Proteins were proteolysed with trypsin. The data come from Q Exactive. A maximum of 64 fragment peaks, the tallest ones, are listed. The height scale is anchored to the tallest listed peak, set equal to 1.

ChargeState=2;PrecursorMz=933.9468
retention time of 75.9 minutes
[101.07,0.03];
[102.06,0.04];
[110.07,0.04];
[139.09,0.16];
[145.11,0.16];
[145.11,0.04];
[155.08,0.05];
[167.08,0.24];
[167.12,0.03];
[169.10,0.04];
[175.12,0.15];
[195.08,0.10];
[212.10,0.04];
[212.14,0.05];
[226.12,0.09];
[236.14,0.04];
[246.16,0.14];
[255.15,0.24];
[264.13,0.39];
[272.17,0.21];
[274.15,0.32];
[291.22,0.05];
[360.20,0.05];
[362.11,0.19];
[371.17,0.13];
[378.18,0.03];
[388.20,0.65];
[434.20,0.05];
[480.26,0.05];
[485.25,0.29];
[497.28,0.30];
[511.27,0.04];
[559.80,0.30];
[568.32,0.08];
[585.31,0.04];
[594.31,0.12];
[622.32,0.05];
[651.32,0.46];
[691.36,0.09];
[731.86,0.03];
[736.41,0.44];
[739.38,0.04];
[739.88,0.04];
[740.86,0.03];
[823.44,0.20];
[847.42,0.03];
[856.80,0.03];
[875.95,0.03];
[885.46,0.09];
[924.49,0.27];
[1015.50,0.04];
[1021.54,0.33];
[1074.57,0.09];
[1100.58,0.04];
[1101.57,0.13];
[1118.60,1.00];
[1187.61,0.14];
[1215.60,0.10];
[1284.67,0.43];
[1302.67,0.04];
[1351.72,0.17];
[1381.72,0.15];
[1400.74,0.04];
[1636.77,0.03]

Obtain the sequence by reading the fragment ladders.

The uncharged mass of the precursor at m/z 933.9468 (2+) is 1865.879 Da.

The y ladder begins at 19.018 (water plus a proton) and is read from the C-terminus:
y1 175.12: +156.10 = R
y2 272.17: +97.05 = P
y4 497.28: +225.11 = a gap that fits P + Q (order open)
y5 568.32: +71.04 = A
y7 736.41: +168.09 = a gap that fits A + P (order open)
y8 823.44: +87.03 = S
y9 924.49: +101.05 = T
y10 1021.54: +97.05 = P
y11 1118.60: +97.06 = P
Subtract the last y ion from the whole peptide (MH+): 748.29 = a gap of unknown composition

The b series goes from the N-terminus, and its starting value is a proton (1.007):
b1 274.15: +273.14 = E with the terminal +144.10
b2 388.20: +114.05 = N
b3 485.25: +97.05 = P

From b 485.25, y 1118.60 and the neutral mass: 264.04 = a gap of unknown composition

These singly charged ions give only part of the sequence: [+144.1021]-ENP(264.04 Da)PPTS(168.09 Da)A(225.11 Da)PR.

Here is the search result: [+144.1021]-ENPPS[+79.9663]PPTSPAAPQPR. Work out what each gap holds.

264.04 = PS[+79.9663] (calculated 264.051)
168.09 = PA (calculated 168.090)
225.11 = PQ (calculated 225.111)
Total: 1865.879 Da calculated, 1865.879 Da from the precursor.

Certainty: very high
Annotation: 175.12: y1, 272.17: y2, 497.28: y4, 568.32: y5, 736.41: y7, 823.44: y8, 924.49: y9, 1021.54: y10, 511.27: y10^2, 1118.60: y11, 559.80: y11^2, 274.15: b1, 388.20: b2, 485.25: b3, 255.15: y2-NH3, 480.26: y4-NH3, 1100.58: y11-H2O, 1101.57: y11-NH3, 1187.61: y12-H3PO4, 594.31: y12-H3PO4^2, 1284.67: y13-H3PO4, 1381.72: y14-H3PO4, 691.36: y14-H3PO4^2, 371.17: b2-NH3, 651.32: b5-H3PO4, 246.16: a1, 360.20: a2, 169.10: int PA, 212.10: int NP, 226.12: int PQ, 362.11: int PPS[+79.9663], 101.07: immonium Q, 102.06: immonium E, 145.11: whole tag